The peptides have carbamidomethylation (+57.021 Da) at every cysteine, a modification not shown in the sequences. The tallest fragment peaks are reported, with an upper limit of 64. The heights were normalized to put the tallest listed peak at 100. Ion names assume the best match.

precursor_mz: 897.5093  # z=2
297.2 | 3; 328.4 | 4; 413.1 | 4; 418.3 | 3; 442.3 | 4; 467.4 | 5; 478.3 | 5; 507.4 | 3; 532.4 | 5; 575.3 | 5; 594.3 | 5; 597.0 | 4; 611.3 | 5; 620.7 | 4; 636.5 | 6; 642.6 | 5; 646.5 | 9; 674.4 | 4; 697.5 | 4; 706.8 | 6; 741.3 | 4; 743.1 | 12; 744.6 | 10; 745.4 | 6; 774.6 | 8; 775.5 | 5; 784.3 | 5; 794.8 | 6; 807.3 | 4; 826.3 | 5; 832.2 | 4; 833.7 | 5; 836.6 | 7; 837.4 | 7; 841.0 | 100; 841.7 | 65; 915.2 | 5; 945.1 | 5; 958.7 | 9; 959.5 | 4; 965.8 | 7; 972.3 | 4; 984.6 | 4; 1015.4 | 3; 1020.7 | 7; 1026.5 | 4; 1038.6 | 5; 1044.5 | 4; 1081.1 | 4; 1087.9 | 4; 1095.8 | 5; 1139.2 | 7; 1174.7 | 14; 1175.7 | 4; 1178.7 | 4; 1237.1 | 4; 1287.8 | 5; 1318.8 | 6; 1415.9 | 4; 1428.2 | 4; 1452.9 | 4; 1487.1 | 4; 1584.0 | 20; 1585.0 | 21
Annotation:
507.4 b5
575.3 y5
646.5 y6
774.6 y7
775.5 y7 13C
836.6 b8
841.0 y16++
958.7 y9
959.5 y9 13C
1020.7 b10
1174.7 y11
1175.7 y11 13C
1287.8 y12
1318.8 b13
1415.9 y13
1584.0 y15
1585.0 y15 13C
Best candidate: IPPAQLSEAIQAVLTSR
Match confidence: 0.99
Also possible: nothing close
Mods: none
Formula: C79H136N22O25
Theoretical neutral mass: 1793.0047 Da
Bond coverage: 10 of 16
Protein's organism: Trypanosoma cruzi
Neutral mass: 1793.004 Da
Order not shown by the fragments: P3-A4, S7-E8, A9-I10, L14-R17

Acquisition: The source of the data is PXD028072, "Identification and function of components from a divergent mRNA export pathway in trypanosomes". Source species: Trypanosoma cruzi Dm28c. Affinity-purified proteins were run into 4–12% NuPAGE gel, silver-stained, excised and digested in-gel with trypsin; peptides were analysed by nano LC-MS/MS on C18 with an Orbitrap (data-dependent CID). Experimental condition: strain: Dm28c; treatment: pull-down bait TceIF4AIII. Proteins were cut into peptides with trypsin. Acquired on LTQ Orbitrap XL ETD. Fragment m/z values are accurate only to about 0.5.